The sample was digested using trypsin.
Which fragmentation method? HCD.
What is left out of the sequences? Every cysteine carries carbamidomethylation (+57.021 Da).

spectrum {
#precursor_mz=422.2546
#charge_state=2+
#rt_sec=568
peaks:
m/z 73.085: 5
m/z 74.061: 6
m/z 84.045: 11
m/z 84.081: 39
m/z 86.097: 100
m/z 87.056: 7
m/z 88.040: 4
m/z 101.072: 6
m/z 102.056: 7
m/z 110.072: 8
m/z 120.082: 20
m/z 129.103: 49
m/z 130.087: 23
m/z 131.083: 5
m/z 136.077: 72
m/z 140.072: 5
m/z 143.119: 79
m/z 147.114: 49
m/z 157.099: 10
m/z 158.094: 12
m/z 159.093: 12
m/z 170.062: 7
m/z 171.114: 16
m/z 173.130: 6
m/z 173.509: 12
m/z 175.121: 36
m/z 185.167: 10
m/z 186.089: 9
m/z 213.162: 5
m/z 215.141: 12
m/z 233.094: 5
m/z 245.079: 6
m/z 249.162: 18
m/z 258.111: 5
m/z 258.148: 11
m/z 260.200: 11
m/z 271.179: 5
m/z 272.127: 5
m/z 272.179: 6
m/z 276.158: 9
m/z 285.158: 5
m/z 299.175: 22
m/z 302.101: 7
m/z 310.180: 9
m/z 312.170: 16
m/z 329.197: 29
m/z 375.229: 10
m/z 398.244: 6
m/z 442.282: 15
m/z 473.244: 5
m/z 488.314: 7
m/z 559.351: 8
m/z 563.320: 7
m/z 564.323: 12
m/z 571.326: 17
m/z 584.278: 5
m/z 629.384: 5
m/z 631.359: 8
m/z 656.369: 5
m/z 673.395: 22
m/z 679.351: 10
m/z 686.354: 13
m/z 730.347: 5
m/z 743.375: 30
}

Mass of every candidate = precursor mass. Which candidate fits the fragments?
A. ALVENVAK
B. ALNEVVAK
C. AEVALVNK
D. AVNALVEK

Result: D, AVNALVEK. Looking at matched b and y ions, we get 1 for A, 2 for B, 1 for C and 8 for D.

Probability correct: 99%
Peak assignments: y1 at 147.11 | y2 at 276.16 | y3 at 375.23 | y4 at 488.31 | y5 at 559.35 | y6 at 673.40 | b2 at 171.11 | b3 at 285.16 | y1-H2O at 129.10 | y1-NH3 at 130.09 | y2-H2O at 258.15 | y6-NH3 at 656.37 | a2 at 143.12 | internal NAL at 299.18 | internal VNAL at 398.24 | Imm-E-H2O at 84.05 | Imm-K-NH3 at 84.08 | Imm-L/I at 86.10 | Imm-N at 87.06 | Imm-E at 102.06